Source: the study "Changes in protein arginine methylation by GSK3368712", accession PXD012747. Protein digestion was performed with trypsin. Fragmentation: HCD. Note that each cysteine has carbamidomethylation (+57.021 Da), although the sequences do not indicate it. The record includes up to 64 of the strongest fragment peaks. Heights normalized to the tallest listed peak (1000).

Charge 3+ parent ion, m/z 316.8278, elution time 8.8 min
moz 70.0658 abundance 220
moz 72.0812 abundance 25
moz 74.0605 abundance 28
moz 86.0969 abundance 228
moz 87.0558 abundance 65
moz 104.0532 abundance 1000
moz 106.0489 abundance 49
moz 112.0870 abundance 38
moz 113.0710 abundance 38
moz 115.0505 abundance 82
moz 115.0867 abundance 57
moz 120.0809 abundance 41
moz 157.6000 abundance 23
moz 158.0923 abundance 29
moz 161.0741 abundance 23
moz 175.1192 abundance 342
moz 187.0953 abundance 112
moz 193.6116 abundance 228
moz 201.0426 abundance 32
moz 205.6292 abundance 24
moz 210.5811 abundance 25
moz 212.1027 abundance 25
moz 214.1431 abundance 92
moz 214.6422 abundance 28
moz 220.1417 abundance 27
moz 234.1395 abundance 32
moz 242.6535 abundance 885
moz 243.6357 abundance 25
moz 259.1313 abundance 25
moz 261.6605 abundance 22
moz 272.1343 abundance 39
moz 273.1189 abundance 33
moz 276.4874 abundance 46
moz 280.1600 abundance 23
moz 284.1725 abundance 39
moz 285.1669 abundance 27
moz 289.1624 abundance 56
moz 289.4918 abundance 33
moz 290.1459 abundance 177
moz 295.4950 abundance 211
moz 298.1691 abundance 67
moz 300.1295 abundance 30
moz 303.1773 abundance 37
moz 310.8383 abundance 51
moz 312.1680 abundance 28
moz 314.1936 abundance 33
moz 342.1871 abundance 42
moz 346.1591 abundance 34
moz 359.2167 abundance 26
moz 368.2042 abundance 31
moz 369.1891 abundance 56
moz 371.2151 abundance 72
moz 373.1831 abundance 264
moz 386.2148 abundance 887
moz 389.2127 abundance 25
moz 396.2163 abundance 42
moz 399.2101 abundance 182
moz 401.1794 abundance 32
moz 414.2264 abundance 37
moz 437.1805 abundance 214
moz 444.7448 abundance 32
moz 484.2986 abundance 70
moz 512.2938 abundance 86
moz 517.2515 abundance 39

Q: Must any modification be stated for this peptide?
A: Yes, the peptide is modified: methylation on R3 and oxidation on M7.

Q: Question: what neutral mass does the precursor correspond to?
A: By the relation M = (m/z − 1.00728) × 3, M is 947.462 Da.

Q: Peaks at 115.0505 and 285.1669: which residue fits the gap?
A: The interval measures 170.1164 and matches arginine (R) with methylation, residue mass 170.1168.

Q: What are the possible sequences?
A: GGR(+14.02)GGLM(+15.99)DR, 99%

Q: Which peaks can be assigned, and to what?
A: 86.0969: L/I immonium; 87.0558: a2; 104.0532: M immonium; 112.0870: R-17 immonium; 115.0505: b2; 158.0923: y1-17; 175.1192: y1; 210.5811: y3-17^2+; 272.1343: y2-18; 273.1189: y2-17; 285.1669: b3; 290.1459: y2; 295.4950: prec-64^3+; 314.1936: a4; 342.1871: b4; 371.2151: a5; 373.1831: y3-64; 399.2101: b5; 437.1805: y3; 484.2986: a6; 512.2938: b6

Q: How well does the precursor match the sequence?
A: theoretical_mz=316.8275; error=+0.9 ppm.